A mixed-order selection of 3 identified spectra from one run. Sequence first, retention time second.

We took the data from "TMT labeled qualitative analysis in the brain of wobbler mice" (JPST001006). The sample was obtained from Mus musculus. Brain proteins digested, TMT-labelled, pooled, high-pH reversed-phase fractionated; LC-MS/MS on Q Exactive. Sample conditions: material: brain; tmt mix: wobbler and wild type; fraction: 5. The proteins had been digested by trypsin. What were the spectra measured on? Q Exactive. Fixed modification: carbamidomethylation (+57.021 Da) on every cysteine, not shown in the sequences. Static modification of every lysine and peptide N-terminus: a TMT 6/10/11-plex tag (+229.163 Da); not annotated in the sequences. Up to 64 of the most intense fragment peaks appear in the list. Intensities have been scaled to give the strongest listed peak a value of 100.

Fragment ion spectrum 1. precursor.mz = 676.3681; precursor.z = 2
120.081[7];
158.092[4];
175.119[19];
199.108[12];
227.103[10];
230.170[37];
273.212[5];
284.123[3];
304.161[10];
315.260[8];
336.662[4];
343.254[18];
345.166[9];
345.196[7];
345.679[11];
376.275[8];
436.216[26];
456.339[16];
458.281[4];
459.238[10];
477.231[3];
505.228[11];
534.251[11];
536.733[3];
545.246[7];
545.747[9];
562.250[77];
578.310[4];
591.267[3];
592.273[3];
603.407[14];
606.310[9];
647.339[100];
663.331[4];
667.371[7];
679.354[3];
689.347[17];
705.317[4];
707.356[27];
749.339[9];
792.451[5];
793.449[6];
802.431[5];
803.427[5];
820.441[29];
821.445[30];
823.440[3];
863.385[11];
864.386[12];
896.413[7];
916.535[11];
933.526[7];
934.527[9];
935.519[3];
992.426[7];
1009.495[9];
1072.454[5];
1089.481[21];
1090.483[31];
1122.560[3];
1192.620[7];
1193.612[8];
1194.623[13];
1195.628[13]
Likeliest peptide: LLFPTN(deam)SSSR (confidence 0.98)
Marked peaks: 120.081 is immonium F, 158.092 is y1-NH3, 175.119 is y1, 230.170 is tag ion, 315.260 is a1, 343.254 is b1, 436.216 is y4, 456.339 is b2, 603.407 is b3, 667.371 is precursor-H2O²⁺, 749.339 is y7, 896.413 is y8, 916.535 is b6, 1009.495 is y9
Elution time: 37.7 minutes

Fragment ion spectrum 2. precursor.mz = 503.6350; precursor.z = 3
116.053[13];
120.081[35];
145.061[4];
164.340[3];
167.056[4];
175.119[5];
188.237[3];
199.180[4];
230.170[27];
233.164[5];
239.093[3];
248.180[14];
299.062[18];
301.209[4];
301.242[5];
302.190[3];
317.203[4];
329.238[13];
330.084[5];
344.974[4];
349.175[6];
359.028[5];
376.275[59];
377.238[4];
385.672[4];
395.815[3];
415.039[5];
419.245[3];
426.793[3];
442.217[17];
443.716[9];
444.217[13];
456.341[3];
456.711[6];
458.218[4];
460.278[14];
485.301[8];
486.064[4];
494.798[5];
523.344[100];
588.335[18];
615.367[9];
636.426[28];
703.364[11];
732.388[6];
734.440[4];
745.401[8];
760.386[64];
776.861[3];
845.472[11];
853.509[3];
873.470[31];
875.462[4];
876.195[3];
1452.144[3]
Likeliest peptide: VMQN(deam)GLLFK (confidence 0.99)
Marked peaks: 120.081 is immonium F, 230.170 is tag ion, 301.242 is a1, 329.238 is b1, 376.275 is y1, 460.278 is b2, 523.344 is y2, 588.335 is b3, 636.426 is y3, 703.364 is b4, 732.388 is a5, 760.386 is b5, 845.472 is a6, 873.470 is b6
Elution time: 45.2 minutes

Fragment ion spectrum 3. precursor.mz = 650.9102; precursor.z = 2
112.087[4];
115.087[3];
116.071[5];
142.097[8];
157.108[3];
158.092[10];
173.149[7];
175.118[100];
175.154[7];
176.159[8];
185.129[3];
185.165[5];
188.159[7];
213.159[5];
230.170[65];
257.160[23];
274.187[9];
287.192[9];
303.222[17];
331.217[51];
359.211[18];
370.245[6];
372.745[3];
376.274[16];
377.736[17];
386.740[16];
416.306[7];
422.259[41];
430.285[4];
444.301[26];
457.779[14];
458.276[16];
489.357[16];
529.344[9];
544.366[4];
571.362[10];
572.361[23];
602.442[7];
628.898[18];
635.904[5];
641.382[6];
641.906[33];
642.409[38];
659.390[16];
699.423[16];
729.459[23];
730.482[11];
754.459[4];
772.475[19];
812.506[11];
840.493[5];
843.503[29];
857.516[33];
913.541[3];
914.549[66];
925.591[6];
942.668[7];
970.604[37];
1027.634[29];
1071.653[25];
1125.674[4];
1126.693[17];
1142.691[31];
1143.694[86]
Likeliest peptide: TIQSLAAIVR (confidence 0.99)
Marked peaks: 112.087 is immonium R-NH3, 157.108 is y1-H2O, 158.092 is y1-NH3, 175.118 is y1, 185.129 is int LA, 185.165 is int IV-CO, 213.159 is int IV, 230.170 is tag ion, 257.160 is y2-NH3, 274.187 is y2, 303.222 is a1, 331.217 is b1, 370.245 is y3-NH3, 416.306 is a2, 444.301 is b2, 529.344 is y5, 544.366 is a3, 572.361 is b3, 641.382 is b4-H2O, 641.906 is precursor-H2O²⁺, 642.409 is precursor-H2O²⁺ iso1, 659.390 is b4, 729.459 is y7, 754.459 is b5-H2O, 772.475 is b5, 840.493 is y8-NH3, 857.516 is y8, 914.549 is b7, 970.604 is y9, 1027.634 is b8, 1126.693 is b9
Elution time: 43.3 minutes